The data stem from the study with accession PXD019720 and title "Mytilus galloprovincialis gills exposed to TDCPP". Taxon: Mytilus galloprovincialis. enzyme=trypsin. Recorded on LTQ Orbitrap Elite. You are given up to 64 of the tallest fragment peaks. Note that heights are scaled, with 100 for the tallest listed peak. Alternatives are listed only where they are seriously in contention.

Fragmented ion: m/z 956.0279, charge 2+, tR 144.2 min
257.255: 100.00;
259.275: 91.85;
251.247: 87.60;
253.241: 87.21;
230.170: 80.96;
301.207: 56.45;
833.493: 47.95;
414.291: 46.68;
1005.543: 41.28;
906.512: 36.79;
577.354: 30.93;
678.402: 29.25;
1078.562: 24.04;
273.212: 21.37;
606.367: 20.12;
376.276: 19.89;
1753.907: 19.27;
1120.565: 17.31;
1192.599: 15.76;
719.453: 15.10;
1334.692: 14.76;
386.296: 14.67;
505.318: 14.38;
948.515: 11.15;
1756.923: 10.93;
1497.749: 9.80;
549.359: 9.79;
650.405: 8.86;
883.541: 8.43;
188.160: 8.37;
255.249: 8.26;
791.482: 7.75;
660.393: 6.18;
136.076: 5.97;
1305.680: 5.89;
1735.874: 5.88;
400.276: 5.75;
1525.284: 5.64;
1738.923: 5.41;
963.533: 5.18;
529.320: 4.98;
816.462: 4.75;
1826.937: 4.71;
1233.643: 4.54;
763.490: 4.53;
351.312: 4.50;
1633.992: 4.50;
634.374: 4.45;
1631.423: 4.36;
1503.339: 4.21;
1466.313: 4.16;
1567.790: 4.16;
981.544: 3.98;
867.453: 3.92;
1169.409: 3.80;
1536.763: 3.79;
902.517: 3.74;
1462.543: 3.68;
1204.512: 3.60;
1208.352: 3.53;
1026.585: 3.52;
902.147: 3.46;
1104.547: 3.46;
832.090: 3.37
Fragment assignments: cleaved tag = 230.170 | b1 = 301.207 | y5 = 833.493 | b2 = 414.291 | y7 = 1005.543 | b6 = 906.512 | b3 = 577.354 | b4 = 678.402 | b8 = 1078.562 | a1 = 273.212 | y3 = 606.367 | y1 = 376.276 | y8 = 1120.565 | b9 = 1192.599 | y4 = 719.453 | y10 = 1334.692 | a2 = 386.296 | y2 = 505.318 | y6 = 948.515 | y11 = 1497.749 | a3 = 549.359 | a4 = 650.405 | b5 = 791.482 | b4-H2O = 660.393 | immonium Y = 136.076 | b10 = 1305.680 | b7 = 963.533 | y5-NH3 = 816.462 | y9 = 1233.643 | a5 = 763.490
ID: [TMT6plex]-ALYTLDGN[Deamidated]NLTEK[TMT6plex] - 0.99
Modified residues: a TMT 6/10/11-plex tag on the N-terminus, deamidation on N8 and a TMT 6/10/11-plex tag on K13
Elemental formula: C79[13C]8H141N17[15N]2O28
Calculated mass: 1910.0403 Da
Mass error: +0.5 ppm
Share of listed intensity explained: 54%
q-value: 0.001
Protein match: Uncharacterized protein (MGAL_10B036217, A0A8B6EYQ6)
Species: Mytilus galloprovincialis
Observed mass: 1910.041 Da
Order not fixed by the main ion series: none